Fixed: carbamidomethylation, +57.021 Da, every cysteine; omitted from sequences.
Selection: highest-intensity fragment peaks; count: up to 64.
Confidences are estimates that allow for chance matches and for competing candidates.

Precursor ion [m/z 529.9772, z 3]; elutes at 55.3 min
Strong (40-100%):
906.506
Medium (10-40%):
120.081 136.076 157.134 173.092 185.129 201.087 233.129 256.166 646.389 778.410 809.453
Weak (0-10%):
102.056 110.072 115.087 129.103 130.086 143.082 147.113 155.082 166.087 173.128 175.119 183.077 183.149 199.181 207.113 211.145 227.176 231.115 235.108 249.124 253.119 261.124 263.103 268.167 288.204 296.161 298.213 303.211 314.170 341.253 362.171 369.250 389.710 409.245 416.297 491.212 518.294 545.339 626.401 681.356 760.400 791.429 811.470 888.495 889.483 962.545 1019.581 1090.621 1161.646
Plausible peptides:
* EALLAALPYTELRK, 99%
Modifications: none
Formula: C73H122N18O21
Monoisotopic mass: 1586.9032 Da
Error: +4.1 ppm
Backbone bonds with an ion: 12 of 13
Order not shown by the fragments: E1-A2
Fragment ions: y7+ (906.506) | y5+ (646.389) | int AL (185.129) | y6+ (809.453) | int LAA (256.166) | b2+ (201.087) | a2+ (173.092) | int PY-CO (233.129) | imm Y (136.076) | int AL-CO (157.134) | a1+ (102.056) | y7-H2O+ (888.495) | y3+ (416.297) | int LL-CO (199.181) | y8+ (1019.581) | int PY (261.124) | b2-H2O+ (183.077) | y7-NH3+ (889.483) | y1-H2O+ (129.103) | int LL (227.176) | int ALL (298.213) | int AA-CO (115.087) | b3-H2O+ (296.161) | int LP (211.145) | b3+ (314.170) | int AA (143.082) | y1+ (147.113) | int PYTELR (760.400) | int PYTE (491.212) | int LP-CO (183.149) | y9+ (1090.621) | int ALLA (369.250) | int PYT (362.171) | y4+ (545.339) | y1-NH3+ (130.086) | y6-H2O+ (791.429) | b4-H2O+ (409.245) | y2+ (303.211) | y10+ (1161.646)

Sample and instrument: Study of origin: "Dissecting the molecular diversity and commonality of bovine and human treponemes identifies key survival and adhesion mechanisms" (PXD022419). The sample: material: cell pellet. The proteins underwent trypsin digestion. The mass spectrometer used for acquisition was Q Exactive.